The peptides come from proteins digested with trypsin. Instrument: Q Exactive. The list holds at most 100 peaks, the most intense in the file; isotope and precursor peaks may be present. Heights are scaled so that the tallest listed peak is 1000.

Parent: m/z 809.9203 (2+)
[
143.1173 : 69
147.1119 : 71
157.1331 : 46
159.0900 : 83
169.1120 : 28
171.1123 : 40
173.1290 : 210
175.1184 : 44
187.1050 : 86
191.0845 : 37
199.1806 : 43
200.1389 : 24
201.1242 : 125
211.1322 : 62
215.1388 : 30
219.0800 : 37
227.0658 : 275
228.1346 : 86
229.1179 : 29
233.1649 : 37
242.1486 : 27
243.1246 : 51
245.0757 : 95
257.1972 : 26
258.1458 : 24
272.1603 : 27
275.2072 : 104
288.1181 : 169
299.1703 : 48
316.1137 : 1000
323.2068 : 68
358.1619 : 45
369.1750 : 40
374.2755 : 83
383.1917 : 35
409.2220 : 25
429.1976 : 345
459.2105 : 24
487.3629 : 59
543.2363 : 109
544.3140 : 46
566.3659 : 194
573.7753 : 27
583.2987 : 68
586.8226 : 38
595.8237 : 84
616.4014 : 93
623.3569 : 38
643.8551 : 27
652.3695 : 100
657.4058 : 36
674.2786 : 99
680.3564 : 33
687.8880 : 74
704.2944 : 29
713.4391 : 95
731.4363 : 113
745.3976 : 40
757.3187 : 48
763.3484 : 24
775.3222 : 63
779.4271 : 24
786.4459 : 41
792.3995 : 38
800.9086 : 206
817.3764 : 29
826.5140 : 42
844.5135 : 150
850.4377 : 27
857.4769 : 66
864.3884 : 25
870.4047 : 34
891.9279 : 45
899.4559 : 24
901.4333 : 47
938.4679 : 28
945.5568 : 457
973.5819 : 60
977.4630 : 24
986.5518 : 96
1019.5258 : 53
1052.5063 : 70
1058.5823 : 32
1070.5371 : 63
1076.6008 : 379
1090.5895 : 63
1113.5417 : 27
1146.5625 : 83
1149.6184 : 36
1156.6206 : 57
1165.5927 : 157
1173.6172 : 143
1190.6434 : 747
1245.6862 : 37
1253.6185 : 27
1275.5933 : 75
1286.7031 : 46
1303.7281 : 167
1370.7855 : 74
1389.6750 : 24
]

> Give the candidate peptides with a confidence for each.
[Acetyl]-SDALNMTLDEIVKK, 99%

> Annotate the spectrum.
147.1119 (y1), 275.2072 (y2), 374.2755 (y3), 487.3629 (y4), 616.4014 (y5), 731.4363 (y6), 844.5135 (y7), 945.5568 (y8), 1076.6008 (y9), 1190.6434 (y10), 595.8237 (y10++), 1303.7281 (y11), 652.3695 (y11++), 687.8880 (y12++), 745.3976 (y13++), 245.0757 (b2), 316.1137 (b3), 429.1976 (b4), 543.2363 (b5), 674.2786 (b6), 775.3222 (b7), 257.1972 (y2-H2O), 1058.5823 (y9-H2O), 1173.6172 (y10-NH3), 586.8226 (y10-H2O++), 1286.7031 (y11-NH3), 643.8551 (y11-NH3++), 227.0658 (b2-H2O), 757.3187 (b7-H2O), 870.4047 (b8-H2O), 288.1181 (a3), 800.9086 (p-H2O++), 200.1389 (int LN-CO), 201.1242 (int LD-CO), 215.1388 (int TL), 228.1346 (int LN), 229.1179 (int LD), 299.1703 (int ALN), 358.1619 (int LDE), 459.2105 (int TLDE)